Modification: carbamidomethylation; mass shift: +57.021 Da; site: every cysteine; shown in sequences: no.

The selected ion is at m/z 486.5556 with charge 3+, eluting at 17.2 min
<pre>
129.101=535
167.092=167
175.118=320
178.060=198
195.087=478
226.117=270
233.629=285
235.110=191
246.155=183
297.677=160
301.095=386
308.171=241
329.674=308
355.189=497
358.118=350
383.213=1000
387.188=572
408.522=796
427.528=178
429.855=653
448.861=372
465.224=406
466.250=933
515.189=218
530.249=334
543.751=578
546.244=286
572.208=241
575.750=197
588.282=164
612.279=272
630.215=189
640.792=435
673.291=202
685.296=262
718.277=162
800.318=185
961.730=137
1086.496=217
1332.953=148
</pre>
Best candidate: LGHM[Dioxidation]VDDKM[Oxidation]HAR, probability 85%; anything else, probability 15%
Formula: C58H96N20O20S2; Monoisotopic mass: 1456.6551 Da; Explained intensity: 58%; Cleavages seen: 9 of 11; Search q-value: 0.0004; Protein: DNA-directed RNA polymerase subunit beta (rpoB, A5FIJ3)
Peaks accounted for:
mz,ion
175.118,y1
246.155,y2
297.677,y5-CH4SO++
308.171,b3
329.674,y5++
355.189,y6-CH4SO++
358.118,internal GHM[Dioxidation]
383.213,y3
387.188,y6++
429.855,y10+++
448.861,y11+++
465.224,precursor-CH4SO+++
466.250,y4-CH4SO
515.189,internal HM[Dioxidation]VD
530.249,y4
543.751,y9-CH4SO++
575.750,y9++
685.296,b6
800.318,b7
1086.496,y9-CH4SO

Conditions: Sample source (organism): Flavobacterium johnsoniae UW101. Sample conditions: strain: UW101; material: soluble fraction; extract: SDS-PAGE gel bands, trypsin digest. Proteins were proteolysed with trypsin. Acquisition instrument: Orbitrap Fusion Lumos.